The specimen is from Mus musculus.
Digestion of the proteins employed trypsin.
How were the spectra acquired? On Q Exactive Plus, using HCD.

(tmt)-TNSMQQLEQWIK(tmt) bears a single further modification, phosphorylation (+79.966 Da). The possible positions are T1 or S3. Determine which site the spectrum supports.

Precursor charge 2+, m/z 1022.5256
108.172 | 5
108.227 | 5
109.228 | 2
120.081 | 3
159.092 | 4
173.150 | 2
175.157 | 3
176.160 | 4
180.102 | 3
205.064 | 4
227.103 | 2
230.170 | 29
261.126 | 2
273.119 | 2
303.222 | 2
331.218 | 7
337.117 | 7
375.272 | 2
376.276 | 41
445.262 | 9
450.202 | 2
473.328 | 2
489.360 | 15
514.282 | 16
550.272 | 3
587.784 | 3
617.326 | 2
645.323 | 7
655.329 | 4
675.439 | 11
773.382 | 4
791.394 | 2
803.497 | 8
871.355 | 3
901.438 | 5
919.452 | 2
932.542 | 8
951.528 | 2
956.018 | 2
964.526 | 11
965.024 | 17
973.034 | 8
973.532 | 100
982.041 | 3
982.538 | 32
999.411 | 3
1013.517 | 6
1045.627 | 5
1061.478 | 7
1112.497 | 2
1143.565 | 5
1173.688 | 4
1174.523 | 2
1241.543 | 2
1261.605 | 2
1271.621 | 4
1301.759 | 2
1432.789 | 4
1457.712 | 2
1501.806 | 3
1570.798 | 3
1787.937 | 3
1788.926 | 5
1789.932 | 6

b1+ at 331.218 and b2+ at 445.262 can be matched with the modification on S3, but not with it on T1. It sits on S3: (tmt)-TNS(ph)MQQLEQWIK(tmt).

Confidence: almost certain
Ions assigned: precursor-H3PO4++ = 973.532; y1+ = 376.276; intact tag = 230.170; b3-H3PO4+ = 514.282; y2+ = 489.360; y3+ = 675.439; b2+ = 445.262; y4+ = 803.497; y5+ = 932.542; b1+ = 331.218; b4-H3PO4+ = 645.323; precursor-H2O++ = 1013.517; b6-H3PO4+ = 901.438; y6+ = 1045.627; b8-H3PO4+ = 1143.565; b9-H3PO4+ = 1271.621; y9+ = 1432.789; b5-H3PO4+ = 773.382; W immonium = 159.092; y7+ = 1173.688; b11-H3PO4+ = 1570.798; b6+ = 999.411; b5+ = 871.355; y10-H3PO4+ = 1501.806; b10-H3PO4+ = 1457.712; b7+ = 1112.497; a1+ = 303.222; b8+ = 1241.543; y10-H2O++ = 791.394